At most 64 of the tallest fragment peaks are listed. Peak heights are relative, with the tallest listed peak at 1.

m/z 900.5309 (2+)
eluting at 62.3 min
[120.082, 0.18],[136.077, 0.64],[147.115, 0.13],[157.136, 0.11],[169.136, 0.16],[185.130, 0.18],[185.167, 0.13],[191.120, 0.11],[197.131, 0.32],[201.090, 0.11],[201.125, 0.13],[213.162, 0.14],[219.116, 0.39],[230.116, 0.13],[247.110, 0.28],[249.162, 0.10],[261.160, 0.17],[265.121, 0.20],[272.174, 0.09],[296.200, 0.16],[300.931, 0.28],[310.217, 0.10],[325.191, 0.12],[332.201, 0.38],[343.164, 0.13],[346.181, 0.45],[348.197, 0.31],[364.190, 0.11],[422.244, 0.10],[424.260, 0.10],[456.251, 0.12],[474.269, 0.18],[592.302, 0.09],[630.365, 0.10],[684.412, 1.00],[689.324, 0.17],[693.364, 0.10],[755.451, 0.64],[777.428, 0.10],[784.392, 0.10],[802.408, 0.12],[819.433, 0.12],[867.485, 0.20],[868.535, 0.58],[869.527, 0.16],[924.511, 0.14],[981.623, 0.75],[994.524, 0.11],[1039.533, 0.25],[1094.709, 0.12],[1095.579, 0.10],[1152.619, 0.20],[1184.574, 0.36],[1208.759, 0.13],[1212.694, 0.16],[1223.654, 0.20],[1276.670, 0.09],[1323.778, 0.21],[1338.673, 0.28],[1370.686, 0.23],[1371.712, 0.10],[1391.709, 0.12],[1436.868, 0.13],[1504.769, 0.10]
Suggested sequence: YTVLDNIILAPINVNK (prob. 99%)
Modifications: none; Chemical formula: C83H138N20O24; Share of listed intensity explained: 55%; Bonds covered: 12 of 15; Peptide ends: one end was not made by the enzyme
Marked peaks:
136.08 immonium Y
147.12 y1
157.14 internal LA-CO
185.13 internal LA
185.17 internal VL-CO
201.13 internal TV
213.16 internal VL
247.11 b2-H2O
261.16 y2
265.12 b2
325.19 internal PIN
343.16 internal LDN
346.18 b3-H2O
364.19 b3
424.26 internal PINV
456.25 internal LDNI
474.27 y4
592.30 b5
684.41 y6
689.32 b6-NH3
755.45 y7
802.41 b7-NH3
819.43 b7
868.54 y8
981.62 y9
1094.71 y10
1208.76 y11
1323.78 y12
1436.87 y13

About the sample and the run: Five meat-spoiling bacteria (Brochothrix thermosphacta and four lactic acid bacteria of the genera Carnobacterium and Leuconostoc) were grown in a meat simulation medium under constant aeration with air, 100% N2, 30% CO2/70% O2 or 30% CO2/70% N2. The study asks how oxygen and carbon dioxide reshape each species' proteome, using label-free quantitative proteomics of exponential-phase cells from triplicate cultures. Sample conditions: material: bacterial cells; medium: meat simulation medium; time: exponential growth phase. The peptides result from digestion with trypsin. Instrument: Q Exactive HF-X; fragmentation: HCD.